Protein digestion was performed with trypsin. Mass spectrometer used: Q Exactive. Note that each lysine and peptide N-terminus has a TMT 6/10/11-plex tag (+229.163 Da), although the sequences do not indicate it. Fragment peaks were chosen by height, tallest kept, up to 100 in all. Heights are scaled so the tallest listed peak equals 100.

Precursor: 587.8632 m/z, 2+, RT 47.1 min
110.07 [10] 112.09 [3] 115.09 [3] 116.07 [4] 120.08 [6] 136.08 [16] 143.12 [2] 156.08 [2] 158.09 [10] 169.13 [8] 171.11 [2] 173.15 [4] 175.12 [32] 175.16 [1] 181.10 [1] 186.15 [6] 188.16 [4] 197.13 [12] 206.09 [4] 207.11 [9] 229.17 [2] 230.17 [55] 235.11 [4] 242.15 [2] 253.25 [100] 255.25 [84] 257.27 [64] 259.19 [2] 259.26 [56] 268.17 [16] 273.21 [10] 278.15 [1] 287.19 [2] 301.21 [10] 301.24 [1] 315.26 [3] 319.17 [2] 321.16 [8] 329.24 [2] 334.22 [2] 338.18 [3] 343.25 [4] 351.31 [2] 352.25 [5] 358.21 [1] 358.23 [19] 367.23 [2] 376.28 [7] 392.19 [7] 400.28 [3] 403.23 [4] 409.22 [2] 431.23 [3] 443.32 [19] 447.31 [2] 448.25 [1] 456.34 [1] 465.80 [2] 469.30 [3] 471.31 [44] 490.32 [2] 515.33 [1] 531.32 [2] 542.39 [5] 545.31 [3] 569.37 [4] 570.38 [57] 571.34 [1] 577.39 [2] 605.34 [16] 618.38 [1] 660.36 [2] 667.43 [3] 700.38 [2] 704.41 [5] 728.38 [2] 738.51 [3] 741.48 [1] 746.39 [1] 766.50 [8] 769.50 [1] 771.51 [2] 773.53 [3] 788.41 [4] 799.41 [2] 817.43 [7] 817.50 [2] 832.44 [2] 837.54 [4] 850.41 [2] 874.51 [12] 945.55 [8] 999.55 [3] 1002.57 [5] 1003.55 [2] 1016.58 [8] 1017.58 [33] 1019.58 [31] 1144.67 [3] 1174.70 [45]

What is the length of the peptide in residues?
9 residues.

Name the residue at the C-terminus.
Arginine, symbol R.

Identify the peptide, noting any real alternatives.
  AGIVPVAYR, 99%

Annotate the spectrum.
immonium R-17 at 112.09, immonium Y at 136.08, y1-17 at 158.09, y1 at 175.12, tag ion at 230.17, int(PVA) at 268.17, a1 at 273.21, b1 at 301.21, y2-17 at 321.16, y2 at 338.18, b2 at 358.23, int(GIVP) at 367.23, y3-17 at 392.19, y3 at 409.22, int(PVAY) at 431.23, a3 at 443.32, b3 at 471.31, a4 at 542.39, b4 at 570.38, y5 at 605.34, b5 at 667.43, y6 at 704.41, a6 at 738.51, b6 at 766.50, y7 at 817.50, b7 at 837.54, y8 at 874.51